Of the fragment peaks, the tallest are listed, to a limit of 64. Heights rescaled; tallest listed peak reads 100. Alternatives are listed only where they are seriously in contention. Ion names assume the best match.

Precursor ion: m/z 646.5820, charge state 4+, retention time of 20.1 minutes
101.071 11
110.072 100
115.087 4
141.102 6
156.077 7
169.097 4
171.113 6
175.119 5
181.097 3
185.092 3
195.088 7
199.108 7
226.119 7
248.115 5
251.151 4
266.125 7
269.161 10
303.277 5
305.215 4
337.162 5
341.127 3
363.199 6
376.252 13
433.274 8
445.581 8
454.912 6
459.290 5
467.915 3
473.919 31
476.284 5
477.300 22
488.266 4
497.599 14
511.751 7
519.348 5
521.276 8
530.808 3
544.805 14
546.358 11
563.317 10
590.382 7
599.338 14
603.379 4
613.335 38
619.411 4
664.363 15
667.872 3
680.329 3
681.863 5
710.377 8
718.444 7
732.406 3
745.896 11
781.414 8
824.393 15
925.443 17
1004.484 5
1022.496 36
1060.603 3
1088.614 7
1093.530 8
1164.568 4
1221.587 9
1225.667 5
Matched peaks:
m/z 101.071: imm. Q
m/z 110.072: imm. H
m/z 141.102: int AP-28
m/z 169.097: int AP
m/z 171.113: int PT-28
m/z 175.119: y1
m/z 181.097: int PT-18
m/z 195.088: int HG
m/z 199.108: int PT
m/z 266.125: int HGA
m/z 305.215: tag ion
m/z 337.162: int HGAA
m/z 363.199: y3
m/z 454.912: b8^3
m/z 473.919: b9^3
m/z 476.284: y4
m/z 497.599: b10^3
m/z 511.751: y9^2
m/z 521.276: b11^3
m/z 544.805: b6^2
m/z 563.317: y5
m/z 613.335: b7^2
m/z 664.363: y6
m/z 681.863: b8^2
m/z 710.377: b9^2
m/z 745.896: b10^2
m/z 781.414: b11^2
m/z 824.393: y7
m/z 925.443: y8
m/z 1004.484: y9-18
m/z 1022.496: y9
m/z 1060.603: a6
m/z 1088.614: b6
m/z 1093.530: y10
m/z 1164.568: y11
m/z 1221.587: y12
m/z 1225.667: b7
Candidate: [TMTpro]-LRQEQEHHGAAPTC[Carbamidomethyl]TSLSTR
How sure: 98%
Molecular formula: C100[13C]7H176N34[15N]2O36S | Precursor error: +1.7 ppm | Matched intensity: 72% | Bond coverage: 13 of 19 | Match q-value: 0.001 | Protein: Protein phosphatase Slingshot homolog 2 (SSH2, Q76I76) | Neutral mass: 2582.299 Da | Order taken from the database: L1-E6, S18-T19

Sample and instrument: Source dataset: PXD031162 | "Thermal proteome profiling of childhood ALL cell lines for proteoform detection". organism=Homo sapiens. Thermal proteome profiling of 20 childhood B cell precursor acute lymphoblastic leukemia cell lines was used to detect functional proteoform groups from peptide melting curves and to link proteoform thermal stability to drug sensitivity. Each TMTpro 16-plex set combines eight heating temperatures (41–63 °C) of two cell lines and was deeply fractionated by HiRIEF before LC-MS/MS. Sample details: material: cells; health: childhood B cell precursor acute lymphoblastic leukemia; extract: soluble protein after heat treatment; fraction: 55. The protein sample was treated with trypsin for digestion. MS2 spectra: HCD, acquired on Q Exactive HF.